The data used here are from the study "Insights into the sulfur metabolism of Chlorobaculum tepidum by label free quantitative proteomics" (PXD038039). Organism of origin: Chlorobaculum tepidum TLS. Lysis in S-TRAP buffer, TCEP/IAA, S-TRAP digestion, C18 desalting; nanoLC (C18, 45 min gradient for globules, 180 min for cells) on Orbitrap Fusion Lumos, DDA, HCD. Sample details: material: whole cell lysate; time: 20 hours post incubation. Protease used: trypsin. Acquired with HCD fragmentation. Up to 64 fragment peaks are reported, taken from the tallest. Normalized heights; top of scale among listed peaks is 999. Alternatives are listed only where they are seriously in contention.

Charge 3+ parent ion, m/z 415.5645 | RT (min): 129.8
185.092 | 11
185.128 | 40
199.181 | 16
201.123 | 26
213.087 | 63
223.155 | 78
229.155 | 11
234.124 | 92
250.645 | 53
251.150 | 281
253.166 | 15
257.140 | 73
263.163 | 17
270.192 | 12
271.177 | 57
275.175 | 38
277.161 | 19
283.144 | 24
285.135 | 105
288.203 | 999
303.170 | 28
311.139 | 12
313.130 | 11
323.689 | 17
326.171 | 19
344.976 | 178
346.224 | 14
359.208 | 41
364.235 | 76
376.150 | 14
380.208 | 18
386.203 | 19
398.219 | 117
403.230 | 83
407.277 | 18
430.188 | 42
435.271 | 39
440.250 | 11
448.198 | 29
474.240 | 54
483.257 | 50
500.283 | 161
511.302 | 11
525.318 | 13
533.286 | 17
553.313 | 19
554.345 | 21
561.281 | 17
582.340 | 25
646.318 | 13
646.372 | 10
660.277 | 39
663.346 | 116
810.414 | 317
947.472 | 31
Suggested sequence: ALLHFYPDIR
Certainty: 99%
Modifications: none | Explained intensity: 81% | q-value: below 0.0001 | Protein's organism: Chlorobaculum tepidum | Precursor neutral mass: 1243.672 Da
What each peak is: [(185.092, "int(PD-CO)"), (185.128, "b2"), (213.087, "int(PD)"), (223.155, "int(LH-CO)"), (250.645, "y4++"), (251.150, "int(LH)"), (257.140, "int(HF-CO)"), (270.192, "y2-H2O"), (271.177, "y2-NH3"), (283.144, "int(FY-CO)"), (285.135, "int(HF)"), (288.203, "y2"), (311.139, "int(FY)"), (326.171, "int(PDI)"), (364.235, "int(LLH)"), (376.150, "int(YPD)"), (386.203, "y3-NH3"), (398.219, "int(LHF)"), (403.230, "y3"), (407.277, "a4"), (435.271, "b4"), (448.198, "int(HFY)"), (474.240, "y7++"), (483.257, "y4-NH3"), (500.283, "y4"), (511.302, "int(LLHF)"), (554.345, "a5"), (561.281, "int(LHFY)"), (582.340, "b5"), (646.318, "y5-NH3"), (663.346, "y5"), (810.414, "y6"), (947.472, "y7")]